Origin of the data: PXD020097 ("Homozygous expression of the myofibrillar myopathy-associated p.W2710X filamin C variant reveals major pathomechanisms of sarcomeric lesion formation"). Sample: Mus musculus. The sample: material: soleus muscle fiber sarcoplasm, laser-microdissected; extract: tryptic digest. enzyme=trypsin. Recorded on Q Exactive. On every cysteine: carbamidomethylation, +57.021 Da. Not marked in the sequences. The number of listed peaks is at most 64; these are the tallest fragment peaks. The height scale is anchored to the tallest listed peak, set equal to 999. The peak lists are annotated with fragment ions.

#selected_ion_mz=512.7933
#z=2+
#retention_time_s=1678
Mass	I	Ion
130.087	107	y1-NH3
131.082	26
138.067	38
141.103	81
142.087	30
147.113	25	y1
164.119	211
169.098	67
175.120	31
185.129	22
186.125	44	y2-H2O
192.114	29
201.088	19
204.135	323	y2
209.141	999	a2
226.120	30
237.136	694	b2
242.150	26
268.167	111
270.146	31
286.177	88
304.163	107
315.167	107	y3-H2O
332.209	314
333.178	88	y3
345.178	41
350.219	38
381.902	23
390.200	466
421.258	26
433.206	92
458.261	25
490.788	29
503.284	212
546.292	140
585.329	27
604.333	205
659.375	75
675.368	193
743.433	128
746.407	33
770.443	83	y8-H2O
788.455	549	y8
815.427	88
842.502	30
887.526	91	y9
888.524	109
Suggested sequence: HVGVISVEGK, near certain
Elemental formula: C45H77N13O14; Monoisotopic mass: 1023.5713 Da; Precursor error: +0.7 ppm; Bond coverage: 5 of 9; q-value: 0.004; Source protein: Kelch-like protein 8 (Klhl8, P59280); Protein positions: 367-376; Order not fixed by the main ion series: G3-V7